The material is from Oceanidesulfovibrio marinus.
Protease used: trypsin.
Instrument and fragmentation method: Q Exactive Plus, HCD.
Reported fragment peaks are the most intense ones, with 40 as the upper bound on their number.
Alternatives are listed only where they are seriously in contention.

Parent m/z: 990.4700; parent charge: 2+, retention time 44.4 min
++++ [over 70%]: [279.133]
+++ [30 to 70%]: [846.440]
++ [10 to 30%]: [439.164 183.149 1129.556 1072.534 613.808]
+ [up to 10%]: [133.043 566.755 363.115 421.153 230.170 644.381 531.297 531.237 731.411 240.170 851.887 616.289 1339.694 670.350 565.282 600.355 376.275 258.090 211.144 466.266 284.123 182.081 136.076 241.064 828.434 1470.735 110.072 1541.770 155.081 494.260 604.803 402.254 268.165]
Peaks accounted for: 133.043 C(cam) immonium; 136.076 Y immonium; 155.081 int. GP; 182.081 y1; 183.149 int. PI-CO; 211.144 int. PI; 230.170 tag ion; 258.090 int. C(cam)P; 268.165 int. GPI; 279.133 y2; 284.123 int. PEG; 363.115 int. MAC(cam); 402.254 b2; 421.153 y3-H2O; 439.164 y3; 494.260 int. PEGPI; 531.297 b3; 644.381 b4; 731.411 b5; 828.434 b6-H2O; 846.440 b6; 1072.534 b8; 1129.556 b9; 1339.694 b11; 1470.735 b12; 1541.770 b13
Sequence: (tmt)-TAELSDPEGPIMAC(cam)PY (0.99)
Elemental formula: C83[13C]4H135N18[15N]O29S2
Calculated monoisotopic mass: 1978.9219 Da
Explained intensity: 81%
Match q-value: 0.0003
Source protein: Formate dehydrogenase (DQK91_10885, A0A6P1ZG33)
Species: Oceanidesulfovibrio marinus
Observed mass: 1978.925 Da